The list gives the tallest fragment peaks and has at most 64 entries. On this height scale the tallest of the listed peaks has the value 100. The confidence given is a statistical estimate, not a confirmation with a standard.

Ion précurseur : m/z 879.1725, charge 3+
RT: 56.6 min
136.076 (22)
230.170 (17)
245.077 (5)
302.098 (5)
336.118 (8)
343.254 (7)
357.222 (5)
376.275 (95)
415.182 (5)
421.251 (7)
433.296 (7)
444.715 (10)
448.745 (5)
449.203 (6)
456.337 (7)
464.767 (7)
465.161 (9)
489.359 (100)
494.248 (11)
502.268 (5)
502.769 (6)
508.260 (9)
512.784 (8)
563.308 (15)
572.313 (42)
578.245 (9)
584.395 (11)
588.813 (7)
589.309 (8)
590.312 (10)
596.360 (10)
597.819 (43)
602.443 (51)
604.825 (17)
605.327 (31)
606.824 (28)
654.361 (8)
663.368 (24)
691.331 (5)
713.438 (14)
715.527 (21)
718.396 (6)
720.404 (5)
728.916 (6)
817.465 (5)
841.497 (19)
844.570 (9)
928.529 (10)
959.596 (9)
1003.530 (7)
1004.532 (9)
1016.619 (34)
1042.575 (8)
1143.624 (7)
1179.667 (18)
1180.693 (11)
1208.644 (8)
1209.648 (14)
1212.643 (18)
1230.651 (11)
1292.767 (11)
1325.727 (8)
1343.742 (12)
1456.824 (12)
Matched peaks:
imm. Y 136.076
tag ion 230.170
internal DE 245.077
internal GDE 302.098
internal YGD 336.118
b1 343.254
y1 376.275
internal GDEL 415.182
internal LYGD 449.203
b2 456.337
internal YGDE 465.161
y2 489.359
b4 584.395
y3 602.443
b5 713.438
y4 715.527
b6 841.497
y5 844.570
b7 928.529
y6 959.596
y7 1016.619
b8 1042.575
b9 1143.624
b10-H2O 1212.643
b10 1230.651
y9 1292.767
b11-H2O 1325.727
b11 1343.742
b12 1456.824
Leading candidate: [TMT6plex]-LLGAEQSNTSILYGDELILK[TMT6plex] [almost certain]
Chemical formula: C113[13C]8H201N25[15N]2O37
Error: +2.7 ppm
Cleavages seen: 18 of 19
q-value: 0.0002
From protein: Maltokinase (treS, A0A6P1ZFK0)
Location: 743-762
Precursor neutral mass: 2634.496 Da
Residues whose order the peaks leave open: G3-A4

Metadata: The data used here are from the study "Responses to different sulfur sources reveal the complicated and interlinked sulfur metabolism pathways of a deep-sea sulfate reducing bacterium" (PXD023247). Source organism: Oceanidesulfovibrio marinus. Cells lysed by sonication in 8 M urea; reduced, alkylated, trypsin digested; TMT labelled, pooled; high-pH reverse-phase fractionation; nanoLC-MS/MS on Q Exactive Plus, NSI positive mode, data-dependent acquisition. Sample details: run type: fraction series; strain: CS1; material: cells. Digestion enzyme: trypsin. Tandem mass spectra were obtained on Q Exactive Plus by means of HCD fragmentation.